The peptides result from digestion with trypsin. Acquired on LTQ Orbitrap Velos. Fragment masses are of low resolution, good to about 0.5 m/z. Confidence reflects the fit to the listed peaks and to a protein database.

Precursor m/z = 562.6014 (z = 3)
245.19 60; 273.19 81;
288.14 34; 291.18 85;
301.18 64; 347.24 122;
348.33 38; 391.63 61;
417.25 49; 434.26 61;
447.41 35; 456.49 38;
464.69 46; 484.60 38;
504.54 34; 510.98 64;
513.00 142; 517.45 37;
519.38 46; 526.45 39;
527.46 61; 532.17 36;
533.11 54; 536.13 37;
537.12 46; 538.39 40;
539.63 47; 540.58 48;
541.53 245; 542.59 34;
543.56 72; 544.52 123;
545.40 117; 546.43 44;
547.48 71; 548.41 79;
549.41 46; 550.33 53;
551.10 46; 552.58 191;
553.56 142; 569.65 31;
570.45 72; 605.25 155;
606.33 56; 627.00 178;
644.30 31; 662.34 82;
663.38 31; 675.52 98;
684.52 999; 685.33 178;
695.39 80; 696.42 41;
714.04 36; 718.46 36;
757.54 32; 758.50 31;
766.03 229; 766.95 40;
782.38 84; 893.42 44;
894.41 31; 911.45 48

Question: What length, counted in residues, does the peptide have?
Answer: It has 14 residues.

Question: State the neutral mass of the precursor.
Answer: That works out to 1684.782 Da: (m/z − 1.00728) × 3.

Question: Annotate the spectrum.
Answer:
m/z 695.39: y6
m/z 782.38: y7 +S
m/z 911.45: y8 +E
m/z 513.00: y9(2+) +I
m/z 570.45: y10(2+) +D
m/z 627.00: y11(2+) +L
m/z 684.52: y12(2+) +D
m/z 766.03: y13(2+) +Y
m/z 434.26: b3 +[Acetyl]-LYD
m/z 662.34: b5 +LD
m/z 675.52: y12-H2O(2+)
m/z 301.18: b2-H2O
m/z 644.30: b5-H2O
m/z 291.18: a2
m/z 663.38: b5 13C
m/z 696.42: y6 13C

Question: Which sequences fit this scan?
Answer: {"[Acetyl]-LYDLDIESPGHEQK": 0.85}

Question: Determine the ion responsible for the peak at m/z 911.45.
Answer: m/z 911.45 = y8; the last 8 residues (ESPGHEQK), charge 1+.

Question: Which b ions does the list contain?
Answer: b3 and b5.